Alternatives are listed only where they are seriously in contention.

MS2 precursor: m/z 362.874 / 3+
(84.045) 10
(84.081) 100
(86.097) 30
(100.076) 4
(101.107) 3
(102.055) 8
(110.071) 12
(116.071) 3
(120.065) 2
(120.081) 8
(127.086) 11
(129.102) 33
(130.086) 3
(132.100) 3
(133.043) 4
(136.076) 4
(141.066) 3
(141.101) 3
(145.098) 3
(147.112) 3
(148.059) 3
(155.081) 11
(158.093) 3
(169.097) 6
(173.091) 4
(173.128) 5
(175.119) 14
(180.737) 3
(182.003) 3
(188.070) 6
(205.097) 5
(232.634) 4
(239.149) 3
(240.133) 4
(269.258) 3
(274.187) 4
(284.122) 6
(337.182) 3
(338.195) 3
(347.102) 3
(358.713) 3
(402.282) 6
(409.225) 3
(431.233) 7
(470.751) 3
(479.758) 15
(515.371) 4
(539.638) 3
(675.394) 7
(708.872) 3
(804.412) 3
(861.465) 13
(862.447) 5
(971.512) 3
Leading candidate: KPGEC[Carbamidomethyl]LKVR
Reliability: confident
Chemical formula: C46H83N15O13S | Matched intensity: 57% | Bond coverage: 7 of 8 | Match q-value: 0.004 | Protein match: Galectin-1 (Lgals1, P16045) | Protein positions: 13-21 | Residues whose order the peaks leave open: G3-E4
Assigned peaks: 175.119 = y1; 274.187 = y2; 402.282 = y3; 515.371 = y4; 675.394 = y5; 861.465 = y7; 431.233 = y7++; 479.758 = y8++; 158.093 = y1-NH3; 470.751 = y8-H2O++; 101.107 = a1; 284.122 = internal PGE; 347.102 = internal GEC[Carbamidomethyl]; 84.045 = E-H2O immonium; 84.081 = K-NH3 immonium; 86.097 = L/I immonium; 102.055 = E immonium; 133.043 = C(cam) immonium

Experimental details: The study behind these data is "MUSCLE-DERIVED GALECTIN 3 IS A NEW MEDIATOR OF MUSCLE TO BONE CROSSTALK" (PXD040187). Sample organism: Mus musculus. The study asks whether galectin-3 released by differentiating or mechanically strained muscle cells acts as a myokine that impairs osteoblast differentiation. Proteomics covered secretomes of differentiating C2C12 myoblasts and lysates of MC-3T3 osteoblast progenitors differentiated for 0 or 3 days with or without recombinant galectin-3. Digestion was done with trypsin. Source instrument: Q Exactive.